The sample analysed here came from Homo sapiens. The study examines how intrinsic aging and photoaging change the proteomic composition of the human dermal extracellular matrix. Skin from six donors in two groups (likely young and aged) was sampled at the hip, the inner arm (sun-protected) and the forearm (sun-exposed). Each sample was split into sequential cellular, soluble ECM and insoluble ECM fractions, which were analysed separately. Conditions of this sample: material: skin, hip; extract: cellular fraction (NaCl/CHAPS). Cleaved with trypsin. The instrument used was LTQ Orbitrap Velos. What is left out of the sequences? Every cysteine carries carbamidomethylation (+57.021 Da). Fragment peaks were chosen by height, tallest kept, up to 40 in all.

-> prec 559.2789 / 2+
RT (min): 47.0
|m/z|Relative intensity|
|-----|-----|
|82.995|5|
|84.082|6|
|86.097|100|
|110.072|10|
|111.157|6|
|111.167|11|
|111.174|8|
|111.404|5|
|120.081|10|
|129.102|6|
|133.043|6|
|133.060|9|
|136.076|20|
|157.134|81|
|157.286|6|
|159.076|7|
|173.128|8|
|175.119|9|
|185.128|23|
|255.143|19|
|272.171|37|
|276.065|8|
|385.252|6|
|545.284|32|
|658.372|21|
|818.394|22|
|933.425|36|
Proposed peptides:
* ALDCLCIPR [almost certain, 99%]
Precursor error: +1.1 ppm
Cleavages seen: 7 of 8
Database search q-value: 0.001
Protein's organism: Homo sapiens
Observed mass: 1116.543 Da
Residues whose order the peaks leave open: A1-L2
Peak labels: 86.097 is imm. L/I, 133.043 is imm. C(cam), 157.134 is a2+, 175.119 is y1+, 185.128 is b2+, 255.143 is y2-NH3+, 272.171 is y2+, 276.065 is DC internal, 385.252 is y3+, 545.284 is y4+, 658.372 is y5+, 818.394 is y6+, 933.425 is y7+